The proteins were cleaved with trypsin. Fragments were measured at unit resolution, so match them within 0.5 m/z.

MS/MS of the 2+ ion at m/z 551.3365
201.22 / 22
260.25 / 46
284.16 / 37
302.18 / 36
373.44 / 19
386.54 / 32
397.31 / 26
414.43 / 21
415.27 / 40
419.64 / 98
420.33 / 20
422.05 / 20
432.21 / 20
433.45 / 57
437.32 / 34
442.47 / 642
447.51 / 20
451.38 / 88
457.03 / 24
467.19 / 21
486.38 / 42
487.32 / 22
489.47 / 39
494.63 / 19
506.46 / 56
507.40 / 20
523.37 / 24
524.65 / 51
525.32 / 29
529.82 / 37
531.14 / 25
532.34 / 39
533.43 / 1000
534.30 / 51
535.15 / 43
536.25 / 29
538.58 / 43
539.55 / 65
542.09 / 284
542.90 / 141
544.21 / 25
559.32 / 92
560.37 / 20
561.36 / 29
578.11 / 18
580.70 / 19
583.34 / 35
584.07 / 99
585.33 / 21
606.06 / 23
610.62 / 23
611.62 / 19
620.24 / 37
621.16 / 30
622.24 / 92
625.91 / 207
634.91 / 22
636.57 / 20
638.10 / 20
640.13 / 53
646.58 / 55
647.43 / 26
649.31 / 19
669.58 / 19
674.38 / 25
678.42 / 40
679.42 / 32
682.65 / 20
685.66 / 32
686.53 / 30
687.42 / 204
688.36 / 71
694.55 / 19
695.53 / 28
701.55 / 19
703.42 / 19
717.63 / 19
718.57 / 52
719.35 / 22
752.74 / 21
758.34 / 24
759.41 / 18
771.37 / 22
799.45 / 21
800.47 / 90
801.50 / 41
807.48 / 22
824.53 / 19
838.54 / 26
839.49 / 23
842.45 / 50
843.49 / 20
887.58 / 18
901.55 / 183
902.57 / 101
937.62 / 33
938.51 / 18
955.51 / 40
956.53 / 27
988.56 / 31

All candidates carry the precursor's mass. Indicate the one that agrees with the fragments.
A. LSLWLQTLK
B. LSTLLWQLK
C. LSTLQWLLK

C, peptide LSTLQWLLK. For the b and y ions, the match counts are 10 for A, 12 for B and 15 for C.

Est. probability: 0.99
Peak labels: 442.47: y7-H2O++; 542.09: precursor-H2O++; 687.42: y5; 901.55: y7; 902.57: y7 isotope; 559.32: y4; 800.47: y6; 451.38: y7++; 688.36: y5 isotope; 842.45: b7; 260.25: y2; 801.50: y6 isotope; 955.51: b8; 415.27: b4; 284.16: b3-H2O; 302.18: b3; 937.62: b8-H2O; 988.56: y8; 525.32: b5-H2O; 956.53: b8 isotope; 397.31: b4-H2O; 843.49: b7 isotope; 560.37: y4 isotope